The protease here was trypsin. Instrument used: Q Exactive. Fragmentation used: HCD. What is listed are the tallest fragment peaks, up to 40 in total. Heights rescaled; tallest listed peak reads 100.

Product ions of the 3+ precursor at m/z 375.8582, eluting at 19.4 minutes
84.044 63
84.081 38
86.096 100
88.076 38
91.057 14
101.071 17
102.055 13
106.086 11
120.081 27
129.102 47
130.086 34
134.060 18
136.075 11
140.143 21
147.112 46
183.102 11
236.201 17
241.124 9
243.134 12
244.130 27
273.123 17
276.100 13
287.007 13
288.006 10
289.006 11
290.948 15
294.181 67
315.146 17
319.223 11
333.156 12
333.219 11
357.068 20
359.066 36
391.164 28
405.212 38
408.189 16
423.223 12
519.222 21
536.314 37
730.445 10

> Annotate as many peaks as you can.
{"imm. E-H2O": 84.044, "imm. K-NH3": 84.081, "imm. L/I": 86.096, "imm. Q": 101.071, "imm. E": 102.055, "imm. F": 120.081, "y1-H2O": 129.102, "y1-NH3": 130.086, "y1": 147.112, "int(LE)": 243.134, "b3": 244.130, "int(M[Oxidation]Q)": 276.100, "y2": 294.181, "b4": 391.164, "y3-H2O": 405.212, "y3": 423.223, "b5": 519.222}

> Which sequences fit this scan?
SGVM[Oxidation]QALEFK (confidence 99%)

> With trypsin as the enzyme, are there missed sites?
No missed sites.

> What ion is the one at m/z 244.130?
For m/z 244.130, the assignment is b3: the first 3 residues (SGV), charge 1+.

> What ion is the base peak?
The ion imm. L/I accounts for m/z 86.096: the immonium ion of leucine or isoleucine.